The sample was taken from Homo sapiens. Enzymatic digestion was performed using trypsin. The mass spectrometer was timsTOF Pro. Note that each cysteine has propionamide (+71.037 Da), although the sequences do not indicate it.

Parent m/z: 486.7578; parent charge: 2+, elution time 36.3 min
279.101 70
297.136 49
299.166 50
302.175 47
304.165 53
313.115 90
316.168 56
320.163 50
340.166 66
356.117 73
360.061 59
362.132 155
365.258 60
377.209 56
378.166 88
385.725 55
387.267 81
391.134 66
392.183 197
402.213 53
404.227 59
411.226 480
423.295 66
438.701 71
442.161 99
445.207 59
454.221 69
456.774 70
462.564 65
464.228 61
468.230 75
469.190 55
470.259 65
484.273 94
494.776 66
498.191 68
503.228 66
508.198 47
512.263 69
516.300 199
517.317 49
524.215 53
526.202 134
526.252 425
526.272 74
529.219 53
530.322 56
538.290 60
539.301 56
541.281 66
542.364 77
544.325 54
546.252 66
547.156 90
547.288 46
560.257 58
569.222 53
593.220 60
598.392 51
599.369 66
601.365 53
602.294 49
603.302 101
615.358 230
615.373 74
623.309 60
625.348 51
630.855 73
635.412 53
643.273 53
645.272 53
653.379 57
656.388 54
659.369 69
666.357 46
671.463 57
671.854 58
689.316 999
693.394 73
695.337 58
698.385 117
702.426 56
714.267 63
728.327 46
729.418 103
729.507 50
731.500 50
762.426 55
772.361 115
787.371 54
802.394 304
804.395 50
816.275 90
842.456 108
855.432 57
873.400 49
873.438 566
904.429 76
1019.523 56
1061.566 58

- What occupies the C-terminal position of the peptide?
  It is lysine (K).

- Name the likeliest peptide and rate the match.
  VAIYDYTK, 99%

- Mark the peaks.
  411.226	y3
526.252	y4
689.316	y5
802.394	y6
873.438	y7
855.432	y7-H2O
392.183	internal IYD
442.161	internal YDY

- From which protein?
  Abl interactor 1 (ABI1, Q8IZP0), residues 452 to 459 (shared; other genes: 1).

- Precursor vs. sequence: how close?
  Theory gives m/z 486.7555; the error is then +4.8 ppm.

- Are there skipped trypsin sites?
  Zero missed sites.